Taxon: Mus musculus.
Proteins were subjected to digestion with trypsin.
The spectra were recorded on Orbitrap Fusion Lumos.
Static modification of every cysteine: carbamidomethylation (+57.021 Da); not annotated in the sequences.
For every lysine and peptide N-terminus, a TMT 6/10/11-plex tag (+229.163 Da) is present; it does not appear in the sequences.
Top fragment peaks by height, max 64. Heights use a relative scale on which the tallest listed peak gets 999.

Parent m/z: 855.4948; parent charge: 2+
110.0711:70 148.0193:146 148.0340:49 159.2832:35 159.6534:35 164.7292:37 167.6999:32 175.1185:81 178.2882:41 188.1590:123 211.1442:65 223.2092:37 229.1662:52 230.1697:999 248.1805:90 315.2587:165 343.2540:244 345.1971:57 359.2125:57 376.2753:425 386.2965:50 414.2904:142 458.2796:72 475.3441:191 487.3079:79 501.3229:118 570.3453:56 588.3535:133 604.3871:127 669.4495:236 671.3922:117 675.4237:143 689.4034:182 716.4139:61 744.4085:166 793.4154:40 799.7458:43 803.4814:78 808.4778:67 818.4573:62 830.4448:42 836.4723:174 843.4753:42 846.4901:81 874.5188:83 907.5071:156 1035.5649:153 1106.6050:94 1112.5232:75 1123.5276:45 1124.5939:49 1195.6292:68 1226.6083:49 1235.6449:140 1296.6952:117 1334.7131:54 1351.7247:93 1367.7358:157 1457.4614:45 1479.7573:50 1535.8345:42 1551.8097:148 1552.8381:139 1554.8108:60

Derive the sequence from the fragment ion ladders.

Taking the precursor at m/z 855.4948 with its charge of 2+, we get a neutral mass of 1708.975 Da.

Beginning at water plus a proton (19.018), read the y ions from the C-terminus:
y1 376.2753: +357.2575 = K(+229.16)
y2 475.3441: +99.0688 = V
y3 604.3871: +129.0430 = E
y4 675.4237: +71.0366 = A
y5 803.4814: +128.0577 = Q
y6 874.5188: +71.0374 = A
y? 1296.6952: +422.1764 = an unresolved gap
y? 1367.7358: +71.0406 = A
MH+ - last y ion: 342.25 = L/I with the terminal +229.16

b series read N-terminus first; origin at a proton (1.007):
b1 343.2540: +342.2467 = L/I with the terminal +229.16
b2 414.2904: +71.0364 = A
b3 501.3229: +87.0325 = S
b4 588.3535: +87.0306 = S
b5 689.4034: +101.0499 = T
b6 836.4723: +147.0689 = F
b7 907.5071: +71.0348 = A
b8 1035.5649: +128.0578 = Q
b9 1106.6050: +71.0401 = A
b10 1235.6449: +129.0399 = E
b11 1334.7131: +99.0682 = V
Final b -> MH+ less water: 357.26 = K(+229.16)

Result: LASSTFAQAEVK, 1708.977 Da (calculated). Telling L from I takes more than these masses.

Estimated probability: 99%
Fragment matches:
- 230.17: cleaved tag
- 315.26: a1
- 343.25: b1
- 376.28: y1
- 386.30: a2
- 414.29: b2
- 475.34: y2
- 501.32: b3
- 570.35: b4-H2O
- 588.35: b4
- 604.39: y3
- 671.39: b5-H2O
- 675.42: y4
- 689.40: b5
- 803.48: y5
- 808.48: a6
- 818.46: b6-H2O
- 836.47: b6
- 846.49: prec-H2O++
- 874.52: y6
- 907.51: b7
- 1035.56: b8
- 1106.61: b9
- 1235.64: b10
- 1296.70: y10
- 1334.71: b11
- 1367.74: y11